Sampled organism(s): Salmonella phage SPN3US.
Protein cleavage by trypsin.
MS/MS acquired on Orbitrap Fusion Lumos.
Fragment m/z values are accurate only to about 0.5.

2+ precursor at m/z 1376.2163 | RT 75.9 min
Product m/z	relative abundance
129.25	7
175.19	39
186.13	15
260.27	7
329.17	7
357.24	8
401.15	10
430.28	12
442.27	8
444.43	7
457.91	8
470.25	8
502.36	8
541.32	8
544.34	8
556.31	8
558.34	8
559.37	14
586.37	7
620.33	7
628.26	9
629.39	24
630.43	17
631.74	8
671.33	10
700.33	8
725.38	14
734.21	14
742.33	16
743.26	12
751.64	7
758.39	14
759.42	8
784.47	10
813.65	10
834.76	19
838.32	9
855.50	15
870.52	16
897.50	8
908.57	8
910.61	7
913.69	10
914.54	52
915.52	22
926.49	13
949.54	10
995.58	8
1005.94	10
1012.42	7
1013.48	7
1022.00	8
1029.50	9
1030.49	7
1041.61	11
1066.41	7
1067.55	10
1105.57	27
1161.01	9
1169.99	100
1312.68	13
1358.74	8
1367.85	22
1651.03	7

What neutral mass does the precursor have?
Result 2750.418 Da; calc: (m/z − 1.00728) × 2.

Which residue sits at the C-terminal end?
Arginine, symbol R.

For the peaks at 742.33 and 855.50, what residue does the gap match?
The gap equals 113.17 and corresponds to leucine or isoleucine (L/I), which has a residue mass of 113.08.

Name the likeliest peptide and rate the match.
1. ANIDEQALASAPVIISEDREAQLAAR (99%)

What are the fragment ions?
175.19 (y1) | 430.28 (y4) | 558.34 (y5) | 629.39 (y6) | 758.39 (y7) | 914.54 (y8) | 1029.50 (y9) | 1358.74 (y12) | 834.76 (y15^2) | 913.69 (y17^2) | 1169.99 (y22^2) | 186.13 (b2) | 671.33 (b6) | 742.33 (b7) | 855.50 (b8) | 926.49 (b9) | 1013.48 (b10) | 541.32 (y5-NH3) | 897.50 (y8-NH3) | 1012.42 (y9-NH3) | 1651.03 (y15-NH3) | 725.38 (b7-NH3) | 838.32 (b8-NH3) | 908.57 (b9-H2O) | 995.58 (b10-H2O) | 1066.41 (b11-H2O) | 1067.55 (b11-NH3) | 759.42 (y7 isotope) | 915.52 (y8 isotope) | 1030.49 (y9 isotope)

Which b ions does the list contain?
b2, b6, b7, b8, b9 and b10.